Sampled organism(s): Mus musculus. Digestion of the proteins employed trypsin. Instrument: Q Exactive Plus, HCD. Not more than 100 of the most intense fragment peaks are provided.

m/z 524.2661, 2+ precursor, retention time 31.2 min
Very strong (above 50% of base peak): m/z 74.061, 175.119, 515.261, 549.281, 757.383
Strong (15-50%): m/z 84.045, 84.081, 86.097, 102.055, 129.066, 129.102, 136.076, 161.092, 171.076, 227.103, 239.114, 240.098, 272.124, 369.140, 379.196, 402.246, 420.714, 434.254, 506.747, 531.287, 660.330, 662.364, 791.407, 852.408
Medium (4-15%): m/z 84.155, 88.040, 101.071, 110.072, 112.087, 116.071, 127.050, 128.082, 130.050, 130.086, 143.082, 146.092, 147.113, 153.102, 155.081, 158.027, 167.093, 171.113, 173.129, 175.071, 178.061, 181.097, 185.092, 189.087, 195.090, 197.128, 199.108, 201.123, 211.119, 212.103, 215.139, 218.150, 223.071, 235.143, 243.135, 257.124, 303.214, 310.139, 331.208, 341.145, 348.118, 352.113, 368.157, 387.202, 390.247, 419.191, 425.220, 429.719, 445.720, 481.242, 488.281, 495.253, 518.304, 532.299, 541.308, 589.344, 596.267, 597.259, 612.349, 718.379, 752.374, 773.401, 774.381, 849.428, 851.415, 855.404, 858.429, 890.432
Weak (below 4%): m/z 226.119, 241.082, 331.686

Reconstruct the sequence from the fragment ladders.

A precursor at m/z 524.2661 with charge 2+ means a neutral mass of 1046.518 Da.

y series, read from the C-terminus, beginning at water plus a proton (19.018):
y1 175.119: +156.101 = R
y2 303.214: +128.095 = K
y3 434.254: +131.040 = M
y4 549.281: +115.027 = D
y5 662.364: +113.083 = L/I
y6 791.407: +129.043 = E
Last y ion to MH+: 256.12 = a mass that would fit Q + Q

Putting the steps together: <256.12>ELDMKR. This is not a full sequence. L is written for L/I.

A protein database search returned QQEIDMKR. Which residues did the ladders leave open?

256.12 Da is QQ, whose residues add up to 256.117.
Calculated mass 1046.518 Da; observed 1046.518 Da.

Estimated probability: 99%
Peak annotations:
175.119,y1
549.281,y4
515.261,precursor-H2O^2
240.098,b2-NH3
791.407,y6
434.254,y3
84.045,Imm-E-H2O
662.364,y5
86.097,Imm-L/I
369.140,b3-NH3
239.114,b2-H2O
102.055,Imm-E
84.081,Imm-K-NH3
303.214,y2
101.071,a1
596.267,b5-H2O
368.157,b3-H2O
88.040,Imm-D
773.401,y6-H2O
774.381,y6-NH3
257.124,b2
855.404,b7-H2O
387.202,y6-H2O^2
481.242,b4-H2O
112.087,Imm-R-NH3
331.686,y5^2